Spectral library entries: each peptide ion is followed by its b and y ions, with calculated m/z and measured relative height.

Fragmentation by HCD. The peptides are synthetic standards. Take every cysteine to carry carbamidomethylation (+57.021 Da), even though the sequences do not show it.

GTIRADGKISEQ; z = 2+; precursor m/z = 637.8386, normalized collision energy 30
147.08, 1.000 y1+
276.12, 0.070 y2+
363.15, 0.290 y3+
400.22, 0.100 b8++
428.26, 0.120 b4+
456.77, 0.240 b9++
476.24, 0.070 y4+
500.28, 0.260 b10++
564.80, 0.810 b11++
614.33, 0.310 b6+
661.35, 0.120 y6+
671.35, 0.090 b7+
799.44, 0.420 b8+
912.53, 0.610 b9+
999.56, 0.190 b10+
1128.60, 0.210 b11+

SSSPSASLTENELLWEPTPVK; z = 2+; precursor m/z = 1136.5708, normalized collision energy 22
147.11, 0.040 y1+
343.23, 0.240 y3+
444.28, 0.020 y4+
446.19, 0.030 b5+
517.23, 0.110 b6+
541.33, 0.500 y5+
604.26, 0.090 b7+
670.38, 0.680 y6+
717.34, 0.160 b8+
818.39, 0.070 b9+
856.46, 0.420 y7+
947.43, 0.090 b10+
969.54, 0.250 y8+
1006.02, 1.000 y18++
1049.54, 0.310 y19++
1061.47, 0.030 b11+
1082.62, 0.150 y9+
1190.52, 0.070 b12+
1211.67, 0.070 y10+
1303.60, 0.080 b13+
1325.71, 0.200 y11+
1416.69, 0.130 b14+
1454.75, 0.200 y12+
1555.80, 0.410 y13+
1602.76, 0.190 b15+
1668.88, 0.170 y14+
1731.81, 0.150 b16+
1755.92, 0.250 y15+
1826.95, 0.030 y16+
1929.91, 0.040 b18+

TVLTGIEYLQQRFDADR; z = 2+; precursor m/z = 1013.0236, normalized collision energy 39
175.12, 1.000 y1+
201.12, 0.780 b2+
290.15, 0.050 y2+
314.21, 0.120 b3+
361.18, 0.770 y3+
415.26, 0.020 b4+
472.28, 0.070 b5+
476.21, 0.090 y4+
518.25, 0.020 y8++
574.79, 0.030 y9++
585.36, 0.020 b6+
623.28, 0.120 y5+
656.33, 0.150 y10++
720.85, 0.020 y11++
805.90, 0.030 y13++
856.42, 0.030 y14++
912.97, 0.090 y15++
962.50, 0.020 y16++
1549.84, 0.020 b13+
1664.86, 0.130 b14+
1850.93, 0.080 b16+

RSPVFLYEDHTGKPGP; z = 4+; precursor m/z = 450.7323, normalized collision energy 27
116.07, 0.080 y1+
171.10, 0.040 b3++
173.09, 0.050 y2+
244.14, 0.260 b2+
270.14, 0.210 y3+
341.19, 0.040 b3+
347.19, 0.070 y7++
398.24, 0.020 y4+
404.70, 0.080 y8++
405.20, 0.100 y11+++
440.26, 0.760 b4+
455.26, 0.070 y5+
469.22, 0.160 y9++
550.75, 1.000 y10++
556.31, 0.100 y6+
587.33, 0.540 b5+
607.30, 0.560 y11++
680.83, 0.330 y12++
693.37, 0.060 y7+
700.41, 0.050 b6+
808.39, 0.050 y8+
937.44, 0.040 y9+
1100.50, 0.030 y10+

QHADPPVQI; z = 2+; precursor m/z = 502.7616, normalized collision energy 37
132.10, 0.270 y1+
226.60, 0.030 b4++
260.16, 0.090 y2+
266.12, 0.130 b2+
275.12, 0.150 b5++
323.65, 0.120 b6++
337.16, 0.100 b3+
452.19, 0.450 b4+
549.24, 1.000 b5+
646.29, 0.030 b6+
745.36, 0.210 b7+
873.42, 0.030 b8+

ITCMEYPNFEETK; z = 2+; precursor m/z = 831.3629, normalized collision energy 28
147.11, 0.030 y1+
215.14, 0.080 b2+
248.16, 0.070 y2+
375.17, 0.130 b3+
377.20, 0.040 y3+
635.25, 0.080 b5+
653.31, 0.070 y5+
724.30, 0.130 y11++
767.36, 0.060 y6+
774.82, 0.050 y12++
798.32, 0.050 b6+
864.41, 1.000 y7+
1009.41, 0.030 b8+
1027.47, 0.480 y8+
1156.52, 0.370 y9+
1287.56, 0.270 y10+
1447.59, 0.160 y11+

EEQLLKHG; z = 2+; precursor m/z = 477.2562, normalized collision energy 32
213.10, 1.000 y2+
259.09, 0.150 b2+
284.18, 0.030 y5++
341.19, 0.380 y3+
348.21, 0.120 y6++
387.15, 0.110 b3+
412.73, 0.080 y7++
454.28, 0.360 y4+
500.24, 0.030 b4+
567.36, 0.360 y5+
695.42, 0.160 y6+
824.46, 0.040 y7+

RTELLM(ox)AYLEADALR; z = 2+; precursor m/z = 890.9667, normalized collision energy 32
175.12, 0.530 y1+
258.16, 0.020 b2+
288.20, 0.020 y2+
359.24, 1.000 y3+
387.20, 0.150 b3+
416.22, 0.040 b7++
474.27, 0.060 y4+
497.75, 0.020 b8++
500.28, 0.030 b4+
545.30, 0.260 y5+
613.37, 0.060 b5+
674.35, 0.020 y6+
760.40, 0.090 b6+
787.43, 0.030 y7+
831.44, 0.030 b7+
950.49, 0.030 y8+
994.50, 0.060 b8+
1021.53, 0.070 y9+
1107.59, 0.060 b9+
1236.63, 0.070 b10+
1422.69, 0.140 b12+

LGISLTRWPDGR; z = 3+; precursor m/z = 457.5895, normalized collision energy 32
171.11, 0.090 b2+
175.12, 0.040 y1+
232.14, 0.790 y2+
371.23, 0.010 b4+
444.22, 0.130 y4+
500.77, 0.120 y8++
544.29, 0.700 y9++
600.83, 0.250 y10++
629.34, 1.000 y11++

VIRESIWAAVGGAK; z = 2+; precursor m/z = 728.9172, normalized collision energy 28
147.11, 0.590 y1+
213.16, 0.050 b2+
218.15, 0.240 y2+
275.17, 0.290 y3+
332.19, 1.000 y4+
369.26, 0.100 b3+
431.26, 0.400 y5+
442.75, 0.050 b7++
478.27, 0.220 b8++
498.30, 0.040 b4+
502.30, 0.290 y6+
513.79, 0.210 b9++
563.32, 0.060 b10++
573.34, 0.230 y7+
591.84, 0.080 b11++
620.35, 0.090 b12++
622.84, 0.060 y12++
679.38, 0.060 y13++
698.42, 0.210 b6+
759.41, 0.210 y8+
884.50, 0.200 b7+
955.54, 0.260 b8+
959.53, 0.080 y10+
1026.57, 0.630 b9+
1088.57, 0.090 y11+
1125.64, 0.530 b10+
1182.66, 0.200 b11+
1239.68, 0.160 b12+
1310.72, 0.290 b13+

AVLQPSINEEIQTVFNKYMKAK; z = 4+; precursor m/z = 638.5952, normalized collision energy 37
147.11, 0.325 y1+
171.11, 1.000 b2+
218.15, 0.398 y2+
284.20, 0.398 b3+
346.24, 0.241 y3+
412.26, 0.133 b4+
477.29, 0.241 y4+
515.28, 0.193 y8++
564.82, 0.145 y9++
596.34, 0.108 b6+
615.34, 0.253 y10++
640.35, 0.337 y5+
679.37, 0.205 y11++
735.91, 0.241 y12++
768.44, 0.193 y6+
800.43, 0.133 y13++
864.95, 0.108 y14++
882.49, 0.253 y7+
921.97, 0.108 y15++
952.51, 0.048 b9+
978.52, 0.048 y16++
1022.03, 0.060 y17++
1029.56, 0.542 y8+
1070.56, 0.072 y18++
1081.55, 0.048 b10+
1128.62, 0.169 y9+
1229.67, 0.301 y10+
1357.73, 0.120 y11+
1470.81, 0.048 y12+

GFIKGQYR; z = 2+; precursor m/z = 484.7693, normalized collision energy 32
175.12, 0.070 y1+
205.10, 0.160 b2+
318.18, 0.040 b3+
326.18, 0.250 y5++
338.18, 0.020 y2+
382.72, 0.170 y6++
456.26, 0.050 y7++
466.24, 0.050 y3+
523.26, 1.000 y4+
651.36, 0.940 y5+
764.44, 0.340 y6+

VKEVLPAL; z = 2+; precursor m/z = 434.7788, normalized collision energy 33
132.10, 1.000 y1+
203.14, 0.270 y2+
228.17, 0.210 b2+
285.19, 0.030 b5++
300.19, 0.910 y3+
333.71, 0.070 b6++
357.21, 0.250 b3+
413.28, 0.130 y4+
456.28, 0.190 b4+
569.37, 0.830 b5+
737.46, 0.270 b7+
769.48, 0.040 y7+